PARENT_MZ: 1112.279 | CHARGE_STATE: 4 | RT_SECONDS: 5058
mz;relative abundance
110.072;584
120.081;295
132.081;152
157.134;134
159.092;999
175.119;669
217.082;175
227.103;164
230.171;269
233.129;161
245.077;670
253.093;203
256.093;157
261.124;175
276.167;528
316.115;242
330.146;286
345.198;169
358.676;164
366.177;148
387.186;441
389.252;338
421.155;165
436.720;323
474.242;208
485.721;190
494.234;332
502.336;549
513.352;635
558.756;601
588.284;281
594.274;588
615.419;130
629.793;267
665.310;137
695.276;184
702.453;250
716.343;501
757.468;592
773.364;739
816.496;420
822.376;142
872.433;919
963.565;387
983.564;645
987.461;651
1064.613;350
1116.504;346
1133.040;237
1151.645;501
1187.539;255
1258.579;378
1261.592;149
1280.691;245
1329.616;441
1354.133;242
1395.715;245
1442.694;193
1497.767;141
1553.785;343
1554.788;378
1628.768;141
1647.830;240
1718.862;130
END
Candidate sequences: {"(tmt)-DENQGVDEAAAIADAQALHDAGEGQWGTDESTFNSILITR as its M+1 isotope": 0.85}
Modifications: a TMT 6/10/11-plex tag on the N-terminus
Elemental formula: C185[13C]4H291N52[15N]O71
Theoretical neutral mass: 4444.0894 Da
Source protein: Annexin B9 (AnxB9, P22464)
Taxon: Drosophila melanogaster
Measured neutral mass: 4445.087 Da (M+1 peak)
Residues the ladder does not order: A13-D14, A15-W26, G27-T28
Fragment matches: 159.09 imm W; 872.43 b6; 773.36 b5; 245.08 int DE; 175.12 y1; 987.46 b7; 110.07 imm H; 502.34 y4; 276.17 y2; 716.34 b4; 1151.65 y10; 1329.62 b11; 816.50 y7; 963.57 y8; 1258.58 b10; 1554.79 y14 iso1; 1064.61 y9; 1116.50 b8; 1553.79 y14; 389.25 y3; 120.08 imm F; 588.28 b3; 230.17 whole tag; 1187.54 b9; 702.45 y6; 1280.69 y11; 1395.72 y12; 316.12 int DEA; 474.24 b2; 253.09 int HD; 1442.69 b12; 217.08 int TD; 345.20 b1; 366.18 int LHD; 1628.77 b14; 615.42 y5

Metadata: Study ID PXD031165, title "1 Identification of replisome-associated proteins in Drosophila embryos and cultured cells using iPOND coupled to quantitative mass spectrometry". The material is from Drosophila melanogaster. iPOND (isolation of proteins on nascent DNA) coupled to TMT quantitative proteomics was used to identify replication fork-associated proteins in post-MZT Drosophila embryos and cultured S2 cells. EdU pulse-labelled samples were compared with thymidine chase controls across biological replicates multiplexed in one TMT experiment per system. Sample conditions: extract: iPOND streptavidin pull-down of EdU-labelled nascent chromatin; multiplexed conditions: EdU pulse and thymidine chase replicates. Digestion of the proteins employed trypsin. MS2 fragmentation method: HCD.